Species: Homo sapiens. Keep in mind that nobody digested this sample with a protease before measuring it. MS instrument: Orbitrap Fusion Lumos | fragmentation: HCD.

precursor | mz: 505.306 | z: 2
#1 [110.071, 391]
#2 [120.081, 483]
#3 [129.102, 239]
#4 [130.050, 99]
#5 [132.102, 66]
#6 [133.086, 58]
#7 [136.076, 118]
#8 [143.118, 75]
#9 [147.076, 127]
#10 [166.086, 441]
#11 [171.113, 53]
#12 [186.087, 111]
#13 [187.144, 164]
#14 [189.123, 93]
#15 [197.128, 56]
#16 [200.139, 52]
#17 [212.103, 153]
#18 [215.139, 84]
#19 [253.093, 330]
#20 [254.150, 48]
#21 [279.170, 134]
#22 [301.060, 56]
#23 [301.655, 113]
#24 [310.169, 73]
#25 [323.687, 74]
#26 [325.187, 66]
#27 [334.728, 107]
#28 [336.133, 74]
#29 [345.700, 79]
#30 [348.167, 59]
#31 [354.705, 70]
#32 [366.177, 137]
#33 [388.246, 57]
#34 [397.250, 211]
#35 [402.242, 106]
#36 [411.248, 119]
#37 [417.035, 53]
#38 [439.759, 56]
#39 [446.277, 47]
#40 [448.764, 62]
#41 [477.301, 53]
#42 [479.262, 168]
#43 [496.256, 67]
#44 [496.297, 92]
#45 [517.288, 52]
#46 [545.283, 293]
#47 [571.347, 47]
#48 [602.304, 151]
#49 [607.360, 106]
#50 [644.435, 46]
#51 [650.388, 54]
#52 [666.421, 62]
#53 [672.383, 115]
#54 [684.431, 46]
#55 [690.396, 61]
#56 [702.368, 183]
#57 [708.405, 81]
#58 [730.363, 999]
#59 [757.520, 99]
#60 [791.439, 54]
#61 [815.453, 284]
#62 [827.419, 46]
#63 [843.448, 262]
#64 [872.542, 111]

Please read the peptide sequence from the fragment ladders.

The precursor at m/z 505.306 with charge 2+ has a neutral mass of 1008.597 Da.

The y ladder begins at 19.018 (water plus a proton) and is read from the C-terminus:
y1 132.102: +113.084 = L/I
y2 189.123: +57.021 = G
y? 644.435: +455.312 = an unassigned stretch
y? 757.520: +113.085 = L/I
y? 872.542: +115.022 = D
What is left from the last y ion to MH+: 137.06 = H

b series, read from the N-terminus, starting from a proton (1.007):
b2 253.093: +252.086 = a mass that would fit D + H
b3 366.177: +113.084 = L/I
b4 479.262: +113.085 = L/I
b5 607.360: +128.098 = K
b6 708.405: +101.045 = T
From the final b ion to the full peptide (MH+, water subtracted): 283.19 = an unassigned stretch

Joining the ladders at b 708.405 and y 189.123: 113.08 = L/I

Matched peptide: HDLLKTIGL. Calculated mass: 1008.597 Da. Telling L from I takes more than these masses.

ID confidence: very high
Peak identities: {"110.07": "imm H", "132.10": "y1", "171.11": "y2-H2O", "189.12": "y2", "253.09": "b2", "345.70": "b6-H2O 2+", "348.17": "b3-H2O", "354.71": "b6 2+", "366.18": "b3", "402.24": "b7-H2O 2+", "411.25": "b7 2+", "439.76": "b8 2+", "479.26": "b4", "496.30": "p-H2O 2+", "607.36": "b5", "644.44": "y6", "690.40": "b6-H2O", "708.41": "b6", "757.52": "y7", "872.54": "y8"}